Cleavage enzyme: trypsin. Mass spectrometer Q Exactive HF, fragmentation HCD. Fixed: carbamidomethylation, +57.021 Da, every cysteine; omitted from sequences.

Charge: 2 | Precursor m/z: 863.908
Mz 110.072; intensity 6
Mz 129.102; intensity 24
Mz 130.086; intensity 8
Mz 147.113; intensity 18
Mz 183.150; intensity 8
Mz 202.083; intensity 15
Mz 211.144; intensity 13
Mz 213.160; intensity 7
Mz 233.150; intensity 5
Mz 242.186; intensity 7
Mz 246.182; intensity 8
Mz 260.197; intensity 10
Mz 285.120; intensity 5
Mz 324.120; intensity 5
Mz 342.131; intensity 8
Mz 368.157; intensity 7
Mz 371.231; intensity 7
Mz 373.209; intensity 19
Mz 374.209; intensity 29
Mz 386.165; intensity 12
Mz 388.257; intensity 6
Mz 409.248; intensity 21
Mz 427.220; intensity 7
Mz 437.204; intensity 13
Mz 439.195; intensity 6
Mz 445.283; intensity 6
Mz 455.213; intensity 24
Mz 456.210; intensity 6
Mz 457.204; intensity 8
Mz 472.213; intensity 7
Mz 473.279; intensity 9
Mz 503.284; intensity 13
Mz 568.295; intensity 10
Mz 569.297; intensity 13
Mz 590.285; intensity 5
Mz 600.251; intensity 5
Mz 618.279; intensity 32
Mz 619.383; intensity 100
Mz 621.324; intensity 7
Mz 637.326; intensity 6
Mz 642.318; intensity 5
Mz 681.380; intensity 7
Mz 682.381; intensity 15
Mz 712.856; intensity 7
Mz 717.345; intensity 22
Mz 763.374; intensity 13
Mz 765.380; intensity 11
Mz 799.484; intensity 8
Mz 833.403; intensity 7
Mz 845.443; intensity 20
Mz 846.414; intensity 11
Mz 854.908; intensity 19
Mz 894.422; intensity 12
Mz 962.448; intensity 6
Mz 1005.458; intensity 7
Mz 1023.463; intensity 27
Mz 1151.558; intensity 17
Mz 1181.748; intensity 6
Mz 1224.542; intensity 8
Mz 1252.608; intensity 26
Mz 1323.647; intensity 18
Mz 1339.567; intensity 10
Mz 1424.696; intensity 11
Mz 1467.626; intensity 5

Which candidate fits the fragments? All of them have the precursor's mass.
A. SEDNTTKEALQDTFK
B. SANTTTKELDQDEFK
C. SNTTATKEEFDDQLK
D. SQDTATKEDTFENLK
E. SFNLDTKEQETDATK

Answer: C (SNTTATKEEFDDQLK).

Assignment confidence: near certain, 99%
Peak assignments:
  129.102 y1-H2O
  130.086 y1-NH3
  147.113 y1
  202.083 b2
  242.186 y2-H2O
  260.197 y2
  285.120 b3-H2O
  371.231 y3-NH3
  386.165 b4-H2O
  388.257 y3
  457.204 b5-H2O
  503.284 y4
  712.856 y12(2+)
  763.374 y13(2+)
  765.380 y6
  833.403 b8
  854.908 p-H2O(2+)
  894.422 y7
  962.448 b9
  1005.458 y8-H2O
  1023.463 y8
  1151.558 y9
  1224.542 b11
  1252.608 y10
  1323.647 y11
  1339.567 b12
  1424.696 y12
  1467.626 b13